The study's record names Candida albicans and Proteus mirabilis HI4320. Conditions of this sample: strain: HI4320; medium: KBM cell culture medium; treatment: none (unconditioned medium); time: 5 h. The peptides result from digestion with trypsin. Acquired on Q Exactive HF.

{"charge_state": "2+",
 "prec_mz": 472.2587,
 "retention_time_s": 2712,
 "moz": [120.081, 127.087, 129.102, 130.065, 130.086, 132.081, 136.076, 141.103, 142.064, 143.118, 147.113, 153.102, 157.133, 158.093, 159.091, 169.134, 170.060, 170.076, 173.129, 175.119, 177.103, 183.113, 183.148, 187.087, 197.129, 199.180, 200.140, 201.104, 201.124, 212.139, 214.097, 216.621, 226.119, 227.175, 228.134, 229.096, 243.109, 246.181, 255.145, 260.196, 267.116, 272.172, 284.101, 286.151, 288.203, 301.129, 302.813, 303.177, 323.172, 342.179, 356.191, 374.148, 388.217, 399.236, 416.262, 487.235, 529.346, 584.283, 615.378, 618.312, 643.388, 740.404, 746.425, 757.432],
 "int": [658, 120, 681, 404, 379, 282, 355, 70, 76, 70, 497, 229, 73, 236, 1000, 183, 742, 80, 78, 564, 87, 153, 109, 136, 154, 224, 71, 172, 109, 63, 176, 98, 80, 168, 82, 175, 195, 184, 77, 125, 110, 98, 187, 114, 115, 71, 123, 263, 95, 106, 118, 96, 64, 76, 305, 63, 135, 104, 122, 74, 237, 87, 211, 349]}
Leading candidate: WNNLIGAR 99%
Molecular formula: C42H66N14O11
Theoretical neutral mass: 942.5035 Da
Share of listed intensity explained: 29%
Bond coverage: 6 of 7
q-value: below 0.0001
Protein: Exported protein (PMI2664, B4EY32)
Observed mass: 942.503 Da
Stretches of unproven order: G6-A7
Identified fragments: y1-NH3 (158.093); W immonium (159.091); y1 (175.119); b2-NH3 (284.101); y3-NH3 (286.151); b2 (301.129); y3 (303.177); int. NNL (342.179); y4-NH3 (399.236); y4 (416.262); y5 (529.346); y6 (643.388); y7-NH3 (740.404); y7 (757.432)